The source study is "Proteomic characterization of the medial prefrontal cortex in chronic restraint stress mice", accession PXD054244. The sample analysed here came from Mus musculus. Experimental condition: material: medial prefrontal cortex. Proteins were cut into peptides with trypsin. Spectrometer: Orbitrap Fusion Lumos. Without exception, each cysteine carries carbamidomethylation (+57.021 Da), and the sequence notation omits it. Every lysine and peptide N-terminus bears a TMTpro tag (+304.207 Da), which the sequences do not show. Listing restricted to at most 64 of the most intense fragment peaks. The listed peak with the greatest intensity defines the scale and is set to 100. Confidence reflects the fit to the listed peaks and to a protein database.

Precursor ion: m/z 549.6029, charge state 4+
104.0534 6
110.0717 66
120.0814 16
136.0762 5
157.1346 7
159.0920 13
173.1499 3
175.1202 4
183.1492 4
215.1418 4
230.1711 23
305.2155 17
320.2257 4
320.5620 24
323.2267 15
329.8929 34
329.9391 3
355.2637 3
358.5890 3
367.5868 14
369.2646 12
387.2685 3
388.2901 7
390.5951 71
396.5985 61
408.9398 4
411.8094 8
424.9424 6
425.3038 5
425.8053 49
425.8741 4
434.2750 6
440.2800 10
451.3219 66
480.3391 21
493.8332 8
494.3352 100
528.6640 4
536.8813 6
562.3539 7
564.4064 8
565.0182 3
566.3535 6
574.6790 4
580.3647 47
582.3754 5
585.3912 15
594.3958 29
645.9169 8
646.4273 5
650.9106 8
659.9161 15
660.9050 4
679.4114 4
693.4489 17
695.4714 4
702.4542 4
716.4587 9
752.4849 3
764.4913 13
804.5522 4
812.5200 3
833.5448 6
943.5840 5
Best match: KLHISMLALEK
ID confidence: 0.99
Mods: only the fixed ones; Elemental formula: C82[13C]21H178N18[15N]6O24S; Calculated mass: 2194.3693 Da; Mass error: +6.0 ppm; Explained intensity: 62%; Bond coverage: 10 of 10; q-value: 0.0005; Organism: Mus musculus
Annotation: imm(M) (104.0534); imm(H) (110.0717); intact tag (305.2155); b3+++ (329.8929); b4+++ (367.5868); b1++ (369.2646); b5+++ (396.5985); b2++ (425.8053); b6+++ (440.2800); y1+ (451.3219); b3++ (494.3352); y2-H2O+ (562.3539); y2+ (580.3647); b5-H2O++ (585.3912); b5++ (594.3958); b6-H2O++ (650.9106); b6++ (659.9161); y3+ (693.4489); b7++ (716.4587); y4+ (764.4913)